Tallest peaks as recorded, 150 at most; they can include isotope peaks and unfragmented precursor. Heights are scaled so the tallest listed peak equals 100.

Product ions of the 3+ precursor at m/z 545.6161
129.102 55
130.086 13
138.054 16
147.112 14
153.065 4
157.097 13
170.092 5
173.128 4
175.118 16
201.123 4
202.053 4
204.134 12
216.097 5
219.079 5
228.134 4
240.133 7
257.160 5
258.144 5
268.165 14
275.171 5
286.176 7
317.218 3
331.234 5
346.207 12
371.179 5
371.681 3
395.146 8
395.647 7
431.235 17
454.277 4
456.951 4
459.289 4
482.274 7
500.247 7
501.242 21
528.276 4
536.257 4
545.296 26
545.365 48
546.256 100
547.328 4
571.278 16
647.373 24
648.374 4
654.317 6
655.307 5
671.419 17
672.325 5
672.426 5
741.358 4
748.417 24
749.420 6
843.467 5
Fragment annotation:
147.112: y1 +K
275.171: y2 +Q
346.207: y3 +A
459.289: y4 +L
647.373: y6 +TS
748.417: y7 +T
257.160: b2 +KQ
500.247: b4 +QD
571.278: b5 +A
672.325: b6 +T
129.102: y1-H2O
130.086: y1-NH3
258.144: y2-NH3
240.133: b2-NH3
654.317: b6-H2O
655.307: b6-NH3
741.358: b7-H2O
371.179: b7-H2O^2
536.257: b10-H2O^2
371.681: b7-H2O^2+i
648.374: y6+i
749.420: y7+i
Peptide call: KQQDATSQTTSLAQK
Confidence in the match: 0.99
Formula: C66H115N21O27; Calculated mass: 1633.8271 Da; Cleavages seen: 10 of 14; From protein: ER membrane protein complex subunit 4 (EMC4, P53073); Location: 48-62; Taxon: Saccharomyces cerevisiae; Measured neutral mass: 1633.826 Da; Order taken from the database: K1-Q2, Q3-D4, S7-Q8, T10-S11

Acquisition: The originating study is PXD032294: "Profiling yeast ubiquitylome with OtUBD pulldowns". Organism of origin: Saccharomyces cerevisiae. Experimental condition: material: whole cell lysate, affinity pulldown eluate; medium: YPD; time: mid-exponential phase. The proteins were cleaved with trypsin. Source instrument: Q Exactive.